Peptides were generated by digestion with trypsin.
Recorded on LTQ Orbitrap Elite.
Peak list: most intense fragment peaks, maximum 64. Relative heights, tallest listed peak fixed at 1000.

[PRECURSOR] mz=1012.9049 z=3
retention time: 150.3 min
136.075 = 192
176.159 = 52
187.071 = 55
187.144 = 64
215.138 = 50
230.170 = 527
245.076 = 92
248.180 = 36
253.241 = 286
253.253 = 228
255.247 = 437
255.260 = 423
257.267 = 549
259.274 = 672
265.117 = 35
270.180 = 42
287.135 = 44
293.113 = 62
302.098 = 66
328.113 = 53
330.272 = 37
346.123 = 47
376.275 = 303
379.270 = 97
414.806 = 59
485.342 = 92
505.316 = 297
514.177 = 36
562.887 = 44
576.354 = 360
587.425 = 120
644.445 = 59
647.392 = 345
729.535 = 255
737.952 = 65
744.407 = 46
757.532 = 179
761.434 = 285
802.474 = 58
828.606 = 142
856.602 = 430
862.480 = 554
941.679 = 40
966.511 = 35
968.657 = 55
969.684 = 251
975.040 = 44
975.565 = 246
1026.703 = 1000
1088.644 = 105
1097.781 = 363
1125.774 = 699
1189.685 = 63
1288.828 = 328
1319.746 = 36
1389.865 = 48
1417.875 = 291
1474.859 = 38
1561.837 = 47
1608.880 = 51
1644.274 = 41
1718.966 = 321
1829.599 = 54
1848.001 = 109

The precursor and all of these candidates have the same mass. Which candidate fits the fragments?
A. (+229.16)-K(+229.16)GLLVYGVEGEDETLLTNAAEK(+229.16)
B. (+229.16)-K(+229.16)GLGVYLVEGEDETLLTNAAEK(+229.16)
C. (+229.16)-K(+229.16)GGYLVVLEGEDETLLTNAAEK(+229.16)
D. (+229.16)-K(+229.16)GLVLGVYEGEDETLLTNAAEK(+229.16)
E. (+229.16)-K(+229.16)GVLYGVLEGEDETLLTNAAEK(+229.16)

The answer is D. Ion matches (b and y): 22 for A, 20 for B, 18 for C, 25 for D and 19 for E.

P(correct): 99%
Explained peaks:
136.08: imm Y
187.07: int EG
187.14: int TL-CO
215.14: int TL
230.17: tag ion
245.08: int ED
265.12: int YE-CO
270.18: int GLV
287.14: int TNA
293.11: int YE
302.10: int GED
328.11: int DET-H2O
346.12: int DET
376.28: y(1)
379.27: b(3)(2+)
485.34: b(5)(2+)
505.32: y(2)
576.35: y(3)
587.43: b(1)
644.45: b(2)
647.39: y(4)
729.54: a(3)
737.95: b(10)(2+)
744.41: y(5)-NH3
757.53: b(3)
761.43: y(5)
802.47: b(11)(2+)
828.61: a(4)
856.60: b(4)
862.48: y(6)
966.51: b(14)-NH3(2+)
969.68: b(5)
975.04: b(14)(2+)
975.57: y(7)
1026.70: b(6)
1088.64: y(8)
1097.78: a(7)
1125.77: b(7)
1189.69: y(9)
1288.83: b(8)
1417.88: b(9)
1718.97: b(12)
1848.00: b(13)